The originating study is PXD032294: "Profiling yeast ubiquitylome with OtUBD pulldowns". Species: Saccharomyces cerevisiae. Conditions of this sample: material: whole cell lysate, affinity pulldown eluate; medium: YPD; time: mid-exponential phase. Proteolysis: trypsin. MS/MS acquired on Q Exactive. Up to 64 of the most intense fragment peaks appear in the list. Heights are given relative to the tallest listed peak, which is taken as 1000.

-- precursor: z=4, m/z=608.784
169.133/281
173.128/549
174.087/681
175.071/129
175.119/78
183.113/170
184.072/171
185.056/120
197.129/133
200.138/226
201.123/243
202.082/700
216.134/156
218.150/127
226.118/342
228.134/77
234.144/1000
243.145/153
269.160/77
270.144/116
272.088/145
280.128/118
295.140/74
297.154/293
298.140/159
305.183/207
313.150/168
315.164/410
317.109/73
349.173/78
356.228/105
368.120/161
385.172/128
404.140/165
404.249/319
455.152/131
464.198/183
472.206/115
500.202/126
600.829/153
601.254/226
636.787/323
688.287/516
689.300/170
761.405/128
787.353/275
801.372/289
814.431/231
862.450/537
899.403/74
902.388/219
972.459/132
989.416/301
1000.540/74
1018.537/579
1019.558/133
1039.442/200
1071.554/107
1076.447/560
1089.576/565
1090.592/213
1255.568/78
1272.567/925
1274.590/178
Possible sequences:
1. NSLSSDNLSNKPVSSDVSHDDSK | 0.99
Modifications: none; Share of listed intensity explained: 64%; Source protein: Arrestin-related trafficking adapter 6 (ALY1, P36117); Position in protein: 181-203; Observed mass: 2431.107 Da; Residues the ladder does not order: N1-S2, D6-L8, S9-K11, P12-V13, S22-K23
Labelled peaks: 169.13 [internal PV-CO] | 173.13 [internal SL-CO] | 174.09 [a2] | 175.07 [internal SS] | 183.11 [internal SL-H2O] | 184.07 [b2-H2O] | 185.06 [b2-NH3] | 197.13 [internal PV] | 201.12 [internal SL] | 202.08 [b2] | 216.13 [y2-H2O] | 228.13 [internal NL] | 234.14 [y2] | 243.15 [internal NK] | 297.15 [b3-H2O] | 298.14 [b3-NH3] | 315.16 [b3] | 317.11 [internal SDN] | 349.17 [y3] | 368.12 [internal HDD] | 385.17 [b4-NH3] | 404.14 [internal SSDN] | 455.15 [internal SHDD] | 464.20 [y4] | 472.21 [b5-NH3] | 601.25 [y5] | 636.79 [y12 2+] | 688.29 [y6] | 787.35 [y7] | 801.37 [y15 2+] | 902.39 [y8] | 972.46 [y18 2+] | 989.42 [y9] | 1076.45 [y10] | 1272.57 [y12]
Probably mixed in: KAGVTIEDVSAK/2 at m/z 609.34, with 200.14 [b2] | 218.15 [y2] | 305.18 [y3] | 356.23 [b4] | 404.25 [y4] | 761.41 [y7] | 814.43 [b8] | 862.45 [y8] | 1018.54 [y10] | 1089.58 [y11]